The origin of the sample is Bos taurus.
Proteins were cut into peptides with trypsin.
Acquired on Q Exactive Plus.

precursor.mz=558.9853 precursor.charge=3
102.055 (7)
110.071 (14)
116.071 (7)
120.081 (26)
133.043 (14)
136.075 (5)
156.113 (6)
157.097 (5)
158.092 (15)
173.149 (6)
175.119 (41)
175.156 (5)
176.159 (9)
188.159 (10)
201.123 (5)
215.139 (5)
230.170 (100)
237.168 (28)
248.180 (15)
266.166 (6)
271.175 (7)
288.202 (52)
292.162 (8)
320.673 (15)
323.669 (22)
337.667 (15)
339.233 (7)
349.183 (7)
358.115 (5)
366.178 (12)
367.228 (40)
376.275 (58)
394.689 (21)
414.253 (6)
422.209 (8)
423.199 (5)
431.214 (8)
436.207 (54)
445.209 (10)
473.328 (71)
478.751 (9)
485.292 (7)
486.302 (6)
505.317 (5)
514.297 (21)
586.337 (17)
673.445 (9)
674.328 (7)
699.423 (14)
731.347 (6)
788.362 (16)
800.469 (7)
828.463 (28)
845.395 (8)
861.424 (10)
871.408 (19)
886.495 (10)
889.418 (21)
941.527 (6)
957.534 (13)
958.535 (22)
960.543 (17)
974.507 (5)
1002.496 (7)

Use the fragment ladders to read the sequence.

Neutral mass 1673.934 Da (precursor m/z 558.9853, 3+).

Start at 19.018 (water plus a proton) and follow the y series from the C-terminus:
y1 376.275: +357.257 = K(+229.16)
y2 473.328: +97.053 = P
y4 673.445: +200.117 = a mass that would fit L/I + S, or T + V
From the last y ion up to MH+: 1001.50 = residues left unassigned

For the b series, read from the N-terminus and start from a proton (1.007):
b1 367.228: +366.221 = H with the terminal +229.16
b2 514.297: +147.069 = F
b3 674.328: +160.031 = C(+57.02)
b4 731.347: +57.019 = G
b5 788.362: +57.015 = G
b6 889.418: +101.056 = T
b7 1002.496: +113.078 = L/I

So far the sequence reads [TMT6plex]-HFC[Carbamidomethyl]GGTL<200.117>PK[TMT6plex], with masses in place of the unread parts. Leu and Ile weigh the same, so both are written L.

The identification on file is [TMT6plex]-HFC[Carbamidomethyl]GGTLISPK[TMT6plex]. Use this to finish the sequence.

The gap of 200.117 is IS, calculated 200.116.
Calculated mass 1673.933 Da; observed 1673.934 Da.

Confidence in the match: 0.99
Marked peaks: y1 +K[TMT6plex] (376.275) | y2 +P (473.328) | y2²⁺ (237.168) | y4 +IS (673.445) | b1 +[TMT6plex]-H (367.228) | b2 +F (514.297) | b3 +C[Carbamidomethyl] (674.328) | b3²⁺ (337.667) | b4 +G (731.347) | b4²⁺ (366.178) | b5 +G (788.362) | b5²⁺ (394.689) | b6 +T (889.418) | b6²⁺ (445.209) | b7 +L (1002.496) | b6-H2O (871.408) | b6-H2O²⁺ (436.207) | a1 (339.233) | a2 (486.302) | a6 (861.424) | a7 (974.507) | int. IS (201.123) | int. TL (215.139) | immonium H (110.071) | immonium F (120.081) | immonium C(cam) (133.043) | intact tag (230.170)